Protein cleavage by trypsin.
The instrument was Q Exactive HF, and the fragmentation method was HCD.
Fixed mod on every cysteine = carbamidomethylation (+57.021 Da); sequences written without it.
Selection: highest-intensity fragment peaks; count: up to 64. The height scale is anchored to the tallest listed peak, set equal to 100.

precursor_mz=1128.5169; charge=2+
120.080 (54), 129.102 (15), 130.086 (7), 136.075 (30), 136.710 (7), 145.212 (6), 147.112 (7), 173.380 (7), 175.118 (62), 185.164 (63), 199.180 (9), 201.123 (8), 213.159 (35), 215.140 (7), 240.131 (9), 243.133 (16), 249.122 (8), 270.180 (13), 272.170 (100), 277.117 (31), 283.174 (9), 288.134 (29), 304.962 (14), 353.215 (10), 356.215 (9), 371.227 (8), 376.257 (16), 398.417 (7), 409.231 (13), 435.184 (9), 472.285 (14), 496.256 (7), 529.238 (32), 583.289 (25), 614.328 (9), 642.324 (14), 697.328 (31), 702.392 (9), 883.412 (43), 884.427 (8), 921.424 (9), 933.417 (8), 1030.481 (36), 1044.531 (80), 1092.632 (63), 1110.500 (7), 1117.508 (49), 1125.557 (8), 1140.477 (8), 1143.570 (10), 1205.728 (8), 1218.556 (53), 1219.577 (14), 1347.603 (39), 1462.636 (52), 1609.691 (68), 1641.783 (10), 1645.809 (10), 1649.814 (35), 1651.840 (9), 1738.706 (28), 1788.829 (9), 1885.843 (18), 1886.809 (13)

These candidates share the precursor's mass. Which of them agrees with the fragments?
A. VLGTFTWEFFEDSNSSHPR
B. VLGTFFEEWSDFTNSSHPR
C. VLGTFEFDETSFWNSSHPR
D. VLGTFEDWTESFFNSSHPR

Best fit: C

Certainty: 99%
Interpreted peaks: y2 272.170; y13 1609.691; a2 185.164; y1 175.118; imm. F 120.080; y10 1218.556; y12 1462.636; y9 1117.508; y7 883.412; y11 1347.603; y8 1030.481; b2 213.159; y6 697.328; internal-FE 277.117; y5 583.289; b3 270.180; y3 409.231; b4-H2O 353.215; internal-GTFE 435.184; internal-TF 249.122; b4 371.227; y4 496.256